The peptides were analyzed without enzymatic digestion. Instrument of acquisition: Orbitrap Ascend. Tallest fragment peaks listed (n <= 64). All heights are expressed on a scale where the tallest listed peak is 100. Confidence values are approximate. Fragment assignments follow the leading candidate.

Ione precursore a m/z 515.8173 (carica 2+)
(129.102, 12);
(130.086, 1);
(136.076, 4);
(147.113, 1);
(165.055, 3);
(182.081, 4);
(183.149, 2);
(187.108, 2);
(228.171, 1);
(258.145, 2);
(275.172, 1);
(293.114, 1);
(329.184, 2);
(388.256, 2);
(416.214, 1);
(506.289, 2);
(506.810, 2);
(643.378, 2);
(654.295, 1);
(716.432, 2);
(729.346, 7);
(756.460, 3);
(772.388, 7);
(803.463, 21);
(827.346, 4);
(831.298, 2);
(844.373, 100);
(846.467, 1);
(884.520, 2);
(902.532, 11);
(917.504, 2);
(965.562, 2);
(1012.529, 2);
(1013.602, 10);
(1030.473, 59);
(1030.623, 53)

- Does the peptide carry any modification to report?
  No, none.

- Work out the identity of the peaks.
  147.113 y1; 275.172 y2; 388.256 y3; 716.432 y6; 803.463 y7; 902.532 y8; 228.171 b2; 643.378 b6; 756.460 b7; 884.520 b8; 129.102 y1-H2O; 130.086 y1-NH3; 258.145 y2-NH3; 506.810 p-H2O^2; 1030.623 p

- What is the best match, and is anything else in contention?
  KVSTQVLQK
Chance of being right: 99%

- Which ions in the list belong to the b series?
  b2, b6, b7 and b8.